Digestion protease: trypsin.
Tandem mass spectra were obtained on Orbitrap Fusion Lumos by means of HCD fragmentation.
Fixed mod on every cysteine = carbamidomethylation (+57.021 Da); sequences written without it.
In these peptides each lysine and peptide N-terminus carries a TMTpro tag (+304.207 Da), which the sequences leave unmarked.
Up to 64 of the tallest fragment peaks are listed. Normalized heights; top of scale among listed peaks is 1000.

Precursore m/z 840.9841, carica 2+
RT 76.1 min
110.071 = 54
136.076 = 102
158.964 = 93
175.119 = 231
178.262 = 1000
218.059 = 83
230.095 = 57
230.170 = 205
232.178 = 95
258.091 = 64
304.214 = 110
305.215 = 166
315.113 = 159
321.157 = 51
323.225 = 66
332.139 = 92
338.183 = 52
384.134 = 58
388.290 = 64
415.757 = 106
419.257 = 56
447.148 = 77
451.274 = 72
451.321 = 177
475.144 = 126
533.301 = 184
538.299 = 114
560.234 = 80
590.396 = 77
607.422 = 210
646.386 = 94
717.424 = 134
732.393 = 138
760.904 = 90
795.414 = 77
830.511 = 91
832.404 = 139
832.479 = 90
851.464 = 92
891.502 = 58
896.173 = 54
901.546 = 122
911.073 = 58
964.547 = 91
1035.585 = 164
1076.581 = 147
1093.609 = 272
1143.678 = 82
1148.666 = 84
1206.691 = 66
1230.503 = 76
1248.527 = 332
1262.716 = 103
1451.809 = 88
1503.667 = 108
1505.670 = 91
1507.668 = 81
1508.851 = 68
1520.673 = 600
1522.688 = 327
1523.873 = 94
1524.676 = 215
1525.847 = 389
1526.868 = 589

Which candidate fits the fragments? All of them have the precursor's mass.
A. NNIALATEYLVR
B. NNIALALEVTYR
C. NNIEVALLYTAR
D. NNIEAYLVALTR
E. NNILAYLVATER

Answer B: NNIALALEVTYR. Matched b and y ions: 12 for A, 15 for B, 7 for C, 7 for D and 9 for E.

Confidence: 99%
Assigned peaks:
175.119 y1
533.301 b2
305.215 tag ion
1035.585 y9
717.424 b4
901.546 b6
538.299 y4
1262.716 y11
136.076 Y immonium
646.386 b3
851.464 y7
830.511 b5
964.547 y8
832.479 precursor-NH3++
1148.666 y10
1143.678 b8
419.257 b1
338.183 y2
321.157 y2-NH3